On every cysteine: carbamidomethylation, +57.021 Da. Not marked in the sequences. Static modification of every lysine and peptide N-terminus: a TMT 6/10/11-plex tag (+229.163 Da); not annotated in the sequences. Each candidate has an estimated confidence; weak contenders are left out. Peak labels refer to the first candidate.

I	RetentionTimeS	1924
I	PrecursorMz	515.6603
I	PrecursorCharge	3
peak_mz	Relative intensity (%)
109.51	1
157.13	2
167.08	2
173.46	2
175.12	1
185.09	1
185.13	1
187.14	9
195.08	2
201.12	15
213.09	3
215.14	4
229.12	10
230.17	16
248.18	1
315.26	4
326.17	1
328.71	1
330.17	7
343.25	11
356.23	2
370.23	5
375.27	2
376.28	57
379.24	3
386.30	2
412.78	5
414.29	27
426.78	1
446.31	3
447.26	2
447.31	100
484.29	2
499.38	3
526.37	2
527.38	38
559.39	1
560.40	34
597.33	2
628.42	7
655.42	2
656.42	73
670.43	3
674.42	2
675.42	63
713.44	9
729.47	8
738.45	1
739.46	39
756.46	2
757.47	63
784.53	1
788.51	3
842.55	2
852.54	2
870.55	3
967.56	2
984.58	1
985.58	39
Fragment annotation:
  376.28 y1
  447.31 y2
  560.40 y3
  675.42 y4
  788.51 y5
  343.25 b1
  414.29 b2
  527.38 b3
  656.42 b4
  757.47 b5
  870.55 b6
  985.58 b7
  739.46 b5-H2O
  852.54 b6-H2O
  967.56 b7-H2O
  315.26 a1
  386.30 a2
  499.38 a3
  628.42 a4
  729.47 a5
  842.55 a6
  157.13 int. AL-CO
  185.13 int. AL
  187.14 int. TI-CO
  201.12 int. ID-CO
  215.14 int. TI
  229.12 int. ID
  330.17 int. TID
  230.17 whole tag
Leading candidate: LALETIDLAK
Match confidence: 99%
Other contenders: nothing close
Modifications: only the fixed ones
Molecular formula: C65[13C]8H127N13[15N]2O20
Calculated mass: 1543.9591 Da
Error: -0.0 ppm
Share of listed intensity explained: 90%
Bond coverage: 9 of 9
Order taken from the database: none

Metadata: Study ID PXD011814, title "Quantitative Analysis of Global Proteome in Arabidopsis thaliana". The sample derives from Arabidopsis thaliana. Conditions of this sample: material: seedling. Digestion protease: trypsin. For these measurements the instrument was Q Exactive and fragmentation was done by HCD.